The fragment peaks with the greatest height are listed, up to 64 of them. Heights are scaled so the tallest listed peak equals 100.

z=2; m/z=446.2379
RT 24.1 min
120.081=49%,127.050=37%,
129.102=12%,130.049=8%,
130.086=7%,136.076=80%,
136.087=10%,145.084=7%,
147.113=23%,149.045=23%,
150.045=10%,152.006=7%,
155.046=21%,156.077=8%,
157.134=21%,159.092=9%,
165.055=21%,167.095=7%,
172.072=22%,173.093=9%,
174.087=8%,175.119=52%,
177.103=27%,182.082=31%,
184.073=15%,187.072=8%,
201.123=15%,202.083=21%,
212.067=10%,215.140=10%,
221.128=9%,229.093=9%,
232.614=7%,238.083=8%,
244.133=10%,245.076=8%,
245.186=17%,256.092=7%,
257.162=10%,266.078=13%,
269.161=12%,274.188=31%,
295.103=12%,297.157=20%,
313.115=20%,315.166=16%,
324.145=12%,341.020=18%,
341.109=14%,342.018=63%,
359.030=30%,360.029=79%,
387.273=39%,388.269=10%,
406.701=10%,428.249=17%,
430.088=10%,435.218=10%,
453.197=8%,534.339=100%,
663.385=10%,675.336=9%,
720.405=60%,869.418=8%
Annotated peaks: 175.119 is y1, 274.188 is y2, 387.273 is y3, 534.339 is y4, 663.385 is y5, 720.405 is y6, 172.072 is b2, 229.093 is b3, 257.162 is y2-NH3, 155.046 is b2-NH3, 212.067 is b3-NH3, 341.109 is b4-NH3, 120.081 is imm(F)
ID: GNGEFIVR (99%)
Theoretical neutral mass: 890.4610 Da
Precursor error: +0.3 ppm
Matched intensity: 33%
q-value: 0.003
Protein: Pancreatic secretory granule membrane major glycoprotein GP2 (GP2, P55259)
Species: Homo sapiens
Precursor neutral mass: 890.461 Da
Peptide ends: one end was not made by the enzyme
Order not fixed by the main ion series: G1-N2

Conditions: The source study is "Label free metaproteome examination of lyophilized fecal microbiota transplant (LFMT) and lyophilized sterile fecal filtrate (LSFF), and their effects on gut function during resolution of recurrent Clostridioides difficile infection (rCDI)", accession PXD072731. The sample was obtained from Homo sapiens. Peptides were generated by digestion with trypsin. Fragmentation: HCD; instrument: Orbitrap Exploris 480.